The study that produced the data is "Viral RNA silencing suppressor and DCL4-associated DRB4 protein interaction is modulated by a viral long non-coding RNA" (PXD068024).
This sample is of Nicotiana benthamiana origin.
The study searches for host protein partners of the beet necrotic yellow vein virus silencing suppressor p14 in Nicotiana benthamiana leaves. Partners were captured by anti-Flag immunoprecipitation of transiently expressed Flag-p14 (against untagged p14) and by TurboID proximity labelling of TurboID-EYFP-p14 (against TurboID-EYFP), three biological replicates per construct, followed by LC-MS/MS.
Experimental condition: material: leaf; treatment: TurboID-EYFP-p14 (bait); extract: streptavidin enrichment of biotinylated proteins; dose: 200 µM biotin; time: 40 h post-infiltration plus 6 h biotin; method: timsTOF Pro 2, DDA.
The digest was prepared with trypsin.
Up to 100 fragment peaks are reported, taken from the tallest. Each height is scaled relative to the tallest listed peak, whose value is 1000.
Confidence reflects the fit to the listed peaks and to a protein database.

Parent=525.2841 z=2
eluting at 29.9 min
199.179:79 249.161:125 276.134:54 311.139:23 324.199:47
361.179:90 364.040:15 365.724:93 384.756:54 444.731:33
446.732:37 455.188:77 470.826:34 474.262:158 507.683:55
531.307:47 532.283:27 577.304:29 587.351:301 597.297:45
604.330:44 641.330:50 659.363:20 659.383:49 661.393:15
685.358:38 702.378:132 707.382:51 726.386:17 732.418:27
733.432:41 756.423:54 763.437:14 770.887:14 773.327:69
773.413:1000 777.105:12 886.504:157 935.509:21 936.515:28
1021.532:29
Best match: YLADLLGER
Probability correct: 99%
Mods: none; Precursor error: -1.6 ppm; Backbone bonds with an ion: 6 of 8; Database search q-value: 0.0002; Order not shown by the fragments: G7-R9
Matched peaks: 773.413 y(7) | 587.351 y(5) | 474.262 y(4) | 886.504 y(8) | 702.378 y(6) | 249.161 a(2) | 361.179 y(3) | 685.358 y(6)-NH3